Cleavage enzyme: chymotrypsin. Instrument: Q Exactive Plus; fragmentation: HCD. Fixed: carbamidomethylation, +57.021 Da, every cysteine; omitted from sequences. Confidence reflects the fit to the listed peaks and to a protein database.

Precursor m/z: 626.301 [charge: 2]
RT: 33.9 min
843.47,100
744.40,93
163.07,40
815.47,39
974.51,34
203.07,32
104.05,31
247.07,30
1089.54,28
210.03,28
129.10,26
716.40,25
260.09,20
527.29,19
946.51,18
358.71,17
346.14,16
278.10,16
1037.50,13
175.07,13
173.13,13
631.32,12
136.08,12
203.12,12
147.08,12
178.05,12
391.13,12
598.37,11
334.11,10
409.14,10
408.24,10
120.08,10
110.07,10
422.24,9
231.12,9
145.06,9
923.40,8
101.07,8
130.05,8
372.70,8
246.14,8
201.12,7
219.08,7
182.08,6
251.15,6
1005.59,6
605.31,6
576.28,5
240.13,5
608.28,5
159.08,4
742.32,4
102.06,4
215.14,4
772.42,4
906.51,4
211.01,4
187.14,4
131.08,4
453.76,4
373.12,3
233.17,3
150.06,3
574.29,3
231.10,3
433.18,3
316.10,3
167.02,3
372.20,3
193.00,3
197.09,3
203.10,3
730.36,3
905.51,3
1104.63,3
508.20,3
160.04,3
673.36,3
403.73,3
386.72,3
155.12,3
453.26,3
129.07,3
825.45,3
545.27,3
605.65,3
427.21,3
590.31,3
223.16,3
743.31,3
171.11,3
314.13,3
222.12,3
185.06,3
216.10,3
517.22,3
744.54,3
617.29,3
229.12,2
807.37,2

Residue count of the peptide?
A total of 13 residues.

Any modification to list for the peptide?
Modifications to report: none.

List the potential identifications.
{"ASGRTTGIVMDSG": "99%"}

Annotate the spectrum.
104.05 immonium M, 131.08 a2, 145.06 y2-H2O, 159.08 b2, 163.07 y2, 171.11 int(GI), 175.07 int(DS-CO), 185.06 int(DS-H2O), 203.07 int(DS), 203.10 int(TT), 203.12 int(VM-CO), 216.10 b3, 219.08 int(MD-CO), 231.12 int(VM), 247.07 int(MD), 260.09 y3-H2O, 278.10 y3, 316.10 int(MDS-H2O), 334.11 int(MDS), 346.14 int(VMD), 372.20 b4, 372.70 b8++, 391.13 y4-H2O, 409.14 y4, 422.24 b9++, 433.18 int(VMDS), 508.20 y5, 545.27 b11++, 574.29 b6, 631.32 b7, 716.40 a8, 744.40 b8, 815.47 a9, 825.45 b9-H2O, 843.47 b9, 946.51 a10, 974.51 b10, 1089.54 b11

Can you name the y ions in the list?
y2, y3, y4 and y5.